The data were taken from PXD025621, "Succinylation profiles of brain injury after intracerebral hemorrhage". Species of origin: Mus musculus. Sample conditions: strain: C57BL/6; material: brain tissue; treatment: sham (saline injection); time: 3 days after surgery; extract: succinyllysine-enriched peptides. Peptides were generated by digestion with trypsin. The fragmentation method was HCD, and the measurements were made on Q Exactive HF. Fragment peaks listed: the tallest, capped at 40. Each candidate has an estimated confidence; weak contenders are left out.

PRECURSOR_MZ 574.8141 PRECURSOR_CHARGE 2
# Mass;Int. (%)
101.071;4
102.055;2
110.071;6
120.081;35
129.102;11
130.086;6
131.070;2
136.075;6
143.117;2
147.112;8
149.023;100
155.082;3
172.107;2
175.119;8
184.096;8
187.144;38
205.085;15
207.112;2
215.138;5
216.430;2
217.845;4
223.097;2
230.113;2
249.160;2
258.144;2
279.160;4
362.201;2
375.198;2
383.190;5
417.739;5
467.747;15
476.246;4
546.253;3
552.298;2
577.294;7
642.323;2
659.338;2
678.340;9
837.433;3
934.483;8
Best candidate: TLPGK(succ)YLEK, almost certain
Elemental formula: C53H85N11O17; Calculated mass: 1147.6125 Da; Bonds covered: 4 of 8; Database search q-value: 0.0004; Residues the ladder does not order: T1-L2, G4-K5, Y6-E8
Ions assigned: y1 147.112, y4 552.298, y6 837.433, y7 934.483, y7^2 467.747, b2 215.138, y1-18 129.102, y1-17 130.086, y2-18 258.144, a2 187.144, int. PGK(succ) 383.190, int. PGK(succ)Y 546.253, int. PGK(succ)YL 659.338, imm. E 102.055, imm. Y 136.075